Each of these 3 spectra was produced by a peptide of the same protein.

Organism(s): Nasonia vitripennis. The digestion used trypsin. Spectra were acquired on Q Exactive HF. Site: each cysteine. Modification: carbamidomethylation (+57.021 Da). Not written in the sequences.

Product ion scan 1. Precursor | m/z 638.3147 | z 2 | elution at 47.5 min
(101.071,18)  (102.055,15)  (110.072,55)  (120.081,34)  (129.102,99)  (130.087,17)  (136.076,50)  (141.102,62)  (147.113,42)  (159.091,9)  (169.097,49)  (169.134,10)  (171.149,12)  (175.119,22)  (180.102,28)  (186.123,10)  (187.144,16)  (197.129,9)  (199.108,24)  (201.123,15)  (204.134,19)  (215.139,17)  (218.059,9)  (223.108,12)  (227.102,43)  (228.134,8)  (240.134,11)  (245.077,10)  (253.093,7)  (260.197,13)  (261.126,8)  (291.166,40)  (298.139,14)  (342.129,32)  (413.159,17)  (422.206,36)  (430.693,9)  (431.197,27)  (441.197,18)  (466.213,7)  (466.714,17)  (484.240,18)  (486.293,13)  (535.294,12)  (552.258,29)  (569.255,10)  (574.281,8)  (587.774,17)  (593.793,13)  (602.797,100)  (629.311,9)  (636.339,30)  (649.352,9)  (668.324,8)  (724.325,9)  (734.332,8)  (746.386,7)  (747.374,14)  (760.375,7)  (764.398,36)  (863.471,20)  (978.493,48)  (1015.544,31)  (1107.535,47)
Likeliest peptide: APEDVQTIMSGK [99%]
Assignments: y1 +K at 147.113; y2 +G at 204.134; y3 +S at 291.166; y4 +M at 422.206; y5 +I at 535.294; y6 +T at 636.339; y7 +Q at 764.398; y8 +V at 863.471; y9 +D at 978.493; y10 +E at 1107.535; y11^2 +P at 602.797; b2 +AP at 169.097; b3 +E at 298.139; y1-H2O at 129.102; y1-NH3 at 130.087; y2-H2O at 186.123; y7-H2O at 746.386; y7-NH3 at 747.374; y11-H2O^2 at 593.793; a2 at 141.102; precursor-H2O^2 at 629.311; TI-CO internal at 187.144; TI-H2O internal at 197.129; PE-CO internal at 199.108; TI internal at 215.139; PE internal at 227.102; VQ internal at 228.134; ED internal at 245.077; PED internal at 342.129; PEDV internal at 441.197; PEDVQ internal at 569.255; imm Q at 101.071; imm E at 102.055

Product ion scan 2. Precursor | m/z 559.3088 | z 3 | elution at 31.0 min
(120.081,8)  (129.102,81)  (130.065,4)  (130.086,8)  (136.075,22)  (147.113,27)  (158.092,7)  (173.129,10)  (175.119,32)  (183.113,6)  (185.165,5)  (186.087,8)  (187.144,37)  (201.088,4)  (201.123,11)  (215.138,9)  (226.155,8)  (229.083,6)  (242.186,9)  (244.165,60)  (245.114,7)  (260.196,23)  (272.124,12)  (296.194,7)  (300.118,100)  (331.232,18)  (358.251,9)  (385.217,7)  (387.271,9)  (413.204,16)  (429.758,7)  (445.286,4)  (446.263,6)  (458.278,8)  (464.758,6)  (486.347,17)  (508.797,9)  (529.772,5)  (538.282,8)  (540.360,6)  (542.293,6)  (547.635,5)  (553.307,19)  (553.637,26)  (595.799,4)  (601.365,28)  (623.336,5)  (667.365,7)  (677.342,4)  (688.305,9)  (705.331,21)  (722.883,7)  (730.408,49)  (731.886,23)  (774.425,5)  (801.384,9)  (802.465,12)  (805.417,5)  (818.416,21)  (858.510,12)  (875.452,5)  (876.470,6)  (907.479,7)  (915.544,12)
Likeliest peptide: QYRQELKEDVIVR [99%]
Assignments: y1 +R at 175.119; y3 +IV at 387.271; y4 +V at 486.347; y5 +D at 601.365; y6 +E at 730.408; y7 +K at 858.510; y7^2 at 429.758; y12^2 at 774.425; b5 at 705.331; b6 +L at 818.416; b8^2 +KE at 538.282; b9^2 +D at 595.799; y1-NH3 at 158.092; b5-NH3 at 688.305; b6-NH3 at 801.384; b7-H2O^2 at 464.758; b8-NH3^2 at 529.772; precursor-H2O^3 at 553.307; precursor-NH3^3 at 553.637; imm Y at 136.075

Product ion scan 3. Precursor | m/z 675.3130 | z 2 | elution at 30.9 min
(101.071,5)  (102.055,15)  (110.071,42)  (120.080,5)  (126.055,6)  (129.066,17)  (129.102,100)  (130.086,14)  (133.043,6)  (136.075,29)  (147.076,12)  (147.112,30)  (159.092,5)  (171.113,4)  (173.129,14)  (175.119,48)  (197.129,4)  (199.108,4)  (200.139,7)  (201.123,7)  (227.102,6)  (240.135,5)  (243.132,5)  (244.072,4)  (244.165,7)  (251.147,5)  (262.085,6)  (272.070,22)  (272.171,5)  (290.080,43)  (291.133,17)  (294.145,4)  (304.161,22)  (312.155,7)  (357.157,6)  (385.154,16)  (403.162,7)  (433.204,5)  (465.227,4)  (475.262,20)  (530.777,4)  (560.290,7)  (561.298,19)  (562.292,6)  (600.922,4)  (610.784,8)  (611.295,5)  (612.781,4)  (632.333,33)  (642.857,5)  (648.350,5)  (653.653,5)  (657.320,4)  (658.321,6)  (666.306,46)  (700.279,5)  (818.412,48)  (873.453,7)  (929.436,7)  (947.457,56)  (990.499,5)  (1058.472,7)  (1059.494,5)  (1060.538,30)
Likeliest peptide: ECIEWAKEER [99%]
Assignments: y1 +R at 175.119; y2 +E at 304.161; y3 +E at 433.204; y4 +K at 561.298; y5 +A at 632.333; y6 +W at 818.412; y7 +E at 947.457; y8 +I at 1060.538; y8^2 at 530.777; y9^2 +C at 610.784; b2 +EC at 290.080; b3 +I at 403.162; y7-H2O at 929.436; y7-H2O^2 at 465.227; b2-H2O at 272.070; b3-H2O at 385.154; b5-H2O at 700.279; a1 at 102.055; a2 at 262.085; precursor-H2O^2 at 666.306; AK internal at 200.139; IE internal at 243.132; imm C(cam) at 133.043; imm W at 159.092

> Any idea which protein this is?
PCI domain-containing protein (A0A7M6UV03).

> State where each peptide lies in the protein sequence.
ECIEWAKEER (113-122), APEDVQTIMSGK (264-275), QYRQELKEDVIVR (309-321).

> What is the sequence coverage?
Coverage 8% (35/423 residues).